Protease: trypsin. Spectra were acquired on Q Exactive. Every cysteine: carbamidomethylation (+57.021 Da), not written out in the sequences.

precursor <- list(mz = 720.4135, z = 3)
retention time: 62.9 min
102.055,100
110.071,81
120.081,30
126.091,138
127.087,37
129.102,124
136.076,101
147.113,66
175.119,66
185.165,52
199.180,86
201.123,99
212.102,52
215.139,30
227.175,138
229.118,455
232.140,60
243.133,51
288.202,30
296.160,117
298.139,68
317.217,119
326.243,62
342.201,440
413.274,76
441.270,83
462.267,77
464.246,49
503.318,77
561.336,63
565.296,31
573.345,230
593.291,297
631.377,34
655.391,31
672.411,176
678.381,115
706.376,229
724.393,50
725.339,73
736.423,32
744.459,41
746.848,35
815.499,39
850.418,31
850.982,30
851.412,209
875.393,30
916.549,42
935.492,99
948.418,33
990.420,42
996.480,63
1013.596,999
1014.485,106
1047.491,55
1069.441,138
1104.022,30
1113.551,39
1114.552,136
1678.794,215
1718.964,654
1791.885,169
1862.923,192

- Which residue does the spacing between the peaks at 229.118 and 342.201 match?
  Peak-to-peak difference 113.083; matches leucine or isoleucine (L/I), residue mass 113.084.

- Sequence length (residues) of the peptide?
  20 residues in total.

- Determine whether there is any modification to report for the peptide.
  Yes: acetylation on K19.

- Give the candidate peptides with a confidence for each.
  VELVPPTPAEIPTAIQSVK(+42.01)K
Probability correct: 98%

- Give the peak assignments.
  102.055 → Imm-E
126.091 → Imm-K(ac)-NH3
129.102 → y1-H2O
147.113 → y1
201.123 → a2
215.139 → int EL-CO
229.118 → b2
243.133 → int EL
296.160 → int PPT
298.139 → int PAE
317.217 → y2
342.201 → b3
413.274 → a4
441.270 → b4
464.246 → int PPTPA
503.318 → y4
593.291 → int PPTPAE
631.377 → y5
736.423 → b7
744.459 → y6
815.499 → y7
850.982 → y16-H2O^2+
916.549 → y8
1013.596 → y9
1718.964 → y16

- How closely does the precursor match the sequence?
  The error is -2.9 ppm, given a calculated m/z of 720.4156.

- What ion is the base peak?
  m/z 1013.596, ion y9, the last 9 residues (PTAIQSVKK), charge 1+.